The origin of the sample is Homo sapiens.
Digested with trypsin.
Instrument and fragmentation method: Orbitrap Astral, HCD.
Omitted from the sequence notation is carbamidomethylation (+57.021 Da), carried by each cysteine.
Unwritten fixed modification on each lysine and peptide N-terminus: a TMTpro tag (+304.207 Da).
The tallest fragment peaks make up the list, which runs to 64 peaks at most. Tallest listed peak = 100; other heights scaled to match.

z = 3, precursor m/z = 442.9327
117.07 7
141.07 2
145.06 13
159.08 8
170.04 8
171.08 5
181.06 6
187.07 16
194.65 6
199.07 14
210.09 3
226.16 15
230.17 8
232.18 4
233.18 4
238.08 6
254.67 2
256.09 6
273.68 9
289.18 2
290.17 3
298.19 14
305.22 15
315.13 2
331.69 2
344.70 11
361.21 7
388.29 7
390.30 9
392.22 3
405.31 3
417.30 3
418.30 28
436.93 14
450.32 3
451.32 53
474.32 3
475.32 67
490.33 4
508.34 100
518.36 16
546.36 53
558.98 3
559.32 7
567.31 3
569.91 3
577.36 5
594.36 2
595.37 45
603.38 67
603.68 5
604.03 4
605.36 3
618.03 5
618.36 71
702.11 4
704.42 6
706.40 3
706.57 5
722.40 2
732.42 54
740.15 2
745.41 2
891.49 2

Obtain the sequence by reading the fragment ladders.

The precursor is at m/z 442.9327, its charge is 3+, and its neutral mass is 1325.776 Da.

y series (read from the C-terminus; start 19.018, water plus a proton):
y1 451.32: +432.30 = K(+304.21)
y2 508.34: +57.02 = G
y3 595.37: +87.03 = S
The last y ion falls 731.41 short of MH+, which corresponds to a stretch of undetermined residues

b series from the N-terminal end, starting value H+ (1.007):
b1 418.30: +417.29 = L/I with the terminal +304.21
b2 475.32: +57.02 = G
b3 546.36: +71.04 = A
b4 603.38: +57.02 = G
b5 732.42: +129.04 = E
Last b -> MH+ - H2O (whole peptide): 576.35 = a stretch of undetermined residues

The matched sequence, LGAGESGK, has a theoretical mass of 1325.780 Da. The steps do not tell L from I, so the letters chosen there are not shown by the ladders.

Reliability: secure
Assigned peaks: int SG-CO 117.07 | int SG 145.06 | int GE-CO 159.08 | int GE 187.07 | y1 2+ 226.16 | y2 2+ 254.67 | y3-H2O 2+ 289.18 | y3 2+ 298.19 | whole tag 305.22 | int GAGE 315.13 | a1 390.30 | b1 418.30 | precursor-H2O 3+ 436.93 | y1 451.32 | b2 475.32 | y2 508.34 | a3 518.36 | b3 546.36 | y3-H2O 577.36 | y3 595.37 | b4 603.38 | a5 704.42 | y4-H2O 706.40 | b5 732.42 | y7-H2O 891.49